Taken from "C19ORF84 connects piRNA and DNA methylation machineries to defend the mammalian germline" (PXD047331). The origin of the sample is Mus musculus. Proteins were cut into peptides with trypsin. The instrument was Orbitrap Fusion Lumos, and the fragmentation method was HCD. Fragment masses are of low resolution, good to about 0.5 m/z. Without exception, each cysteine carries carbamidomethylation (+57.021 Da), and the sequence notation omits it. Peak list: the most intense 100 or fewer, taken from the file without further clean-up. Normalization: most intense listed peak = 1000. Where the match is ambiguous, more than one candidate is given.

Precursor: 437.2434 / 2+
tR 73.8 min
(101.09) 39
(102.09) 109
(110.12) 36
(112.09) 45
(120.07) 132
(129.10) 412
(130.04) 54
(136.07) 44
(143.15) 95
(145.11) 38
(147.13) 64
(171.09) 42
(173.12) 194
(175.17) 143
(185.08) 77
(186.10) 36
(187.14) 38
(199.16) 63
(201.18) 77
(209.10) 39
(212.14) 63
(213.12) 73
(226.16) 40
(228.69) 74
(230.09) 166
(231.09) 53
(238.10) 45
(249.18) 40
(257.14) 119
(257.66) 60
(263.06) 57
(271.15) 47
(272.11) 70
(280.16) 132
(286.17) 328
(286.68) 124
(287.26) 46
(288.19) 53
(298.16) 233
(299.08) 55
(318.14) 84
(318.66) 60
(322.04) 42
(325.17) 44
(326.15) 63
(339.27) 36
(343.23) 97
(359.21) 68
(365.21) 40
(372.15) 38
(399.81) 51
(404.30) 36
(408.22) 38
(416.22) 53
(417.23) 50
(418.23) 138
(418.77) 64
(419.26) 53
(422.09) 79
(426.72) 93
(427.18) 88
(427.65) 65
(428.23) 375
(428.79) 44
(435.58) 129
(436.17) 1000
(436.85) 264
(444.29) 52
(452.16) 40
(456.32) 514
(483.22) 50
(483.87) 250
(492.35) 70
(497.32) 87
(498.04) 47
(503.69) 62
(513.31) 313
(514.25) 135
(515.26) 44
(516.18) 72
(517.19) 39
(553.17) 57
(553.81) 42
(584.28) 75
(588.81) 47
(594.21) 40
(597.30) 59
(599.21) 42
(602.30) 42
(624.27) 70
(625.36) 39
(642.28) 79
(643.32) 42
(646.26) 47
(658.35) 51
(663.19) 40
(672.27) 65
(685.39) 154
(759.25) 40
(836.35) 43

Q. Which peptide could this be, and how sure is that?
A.
1. LASSPKDR, probability 0.90

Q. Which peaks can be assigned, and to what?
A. {"175.17": "y1", "418.23": "y3", "602.30": "y5", "185.08": "b2", "272.11": "b3", "359.21": "b4", "456.32": "b5", "584.28": "b6", "249.18": "y4-H2O++", "428.23": "parent-H2O++"}

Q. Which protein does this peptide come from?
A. Ribosome-binding protein 1 (Rrbp1, Q99PL5), residues 132 to 139.

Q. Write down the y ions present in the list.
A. y1, y3 and y5.

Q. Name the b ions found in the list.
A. b2, b3, b4, b5 and b6.

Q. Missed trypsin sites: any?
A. Yes, 1: after K6.